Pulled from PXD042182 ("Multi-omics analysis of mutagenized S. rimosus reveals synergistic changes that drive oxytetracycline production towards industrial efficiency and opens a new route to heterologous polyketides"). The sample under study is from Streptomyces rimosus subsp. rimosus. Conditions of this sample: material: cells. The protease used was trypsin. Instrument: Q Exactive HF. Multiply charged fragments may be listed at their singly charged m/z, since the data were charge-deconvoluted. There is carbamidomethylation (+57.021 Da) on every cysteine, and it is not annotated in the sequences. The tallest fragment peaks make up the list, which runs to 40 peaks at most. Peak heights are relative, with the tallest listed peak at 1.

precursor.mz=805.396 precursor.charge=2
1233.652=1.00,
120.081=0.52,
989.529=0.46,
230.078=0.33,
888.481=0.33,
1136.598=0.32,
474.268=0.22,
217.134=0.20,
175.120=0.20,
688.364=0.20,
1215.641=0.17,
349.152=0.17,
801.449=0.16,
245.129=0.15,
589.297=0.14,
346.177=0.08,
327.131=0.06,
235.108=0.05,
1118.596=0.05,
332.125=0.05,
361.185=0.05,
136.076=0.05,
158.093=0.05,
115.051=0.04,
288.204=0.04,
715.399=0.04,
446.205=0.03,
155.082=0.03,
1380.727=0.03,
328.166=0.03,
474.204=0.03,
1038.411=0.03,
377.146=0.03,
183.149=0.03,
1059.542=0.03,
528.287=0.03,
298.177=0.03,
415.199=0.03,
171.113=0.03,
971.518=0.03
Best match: GGDFPFTSLVDLADR - secure
Modifications: none
Formula: C72H108N18O24
Share of listed intensity explained: 91%
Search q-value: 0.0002
Observed mass: 1608.777 Da
Order taken from the database: A13-D14
Fragment ions: 175.120: y1, 361.185: y3, 474.268: y4, 589.297: y5, 688.364: y6, 801.449: y7, 888.481: y8, 989.529: y9, 1136.598: y10, 1233.652: y11, 1380.727: y12, 115.051: b2, 230.078: b3, 377.146: b4, 474.204: b5, 158.093: y1-NH3, 971.518: y9-H2O, 1118.596: y10-H2O, 1215.641: y11-H2O, 349.152: a4, 446.205: a5, 217.134: internal-FP-CO, 245.129: internal-FP, 328.166: internal-PFT-H2O, 346.177: internal-PFT, 120.081: immonium F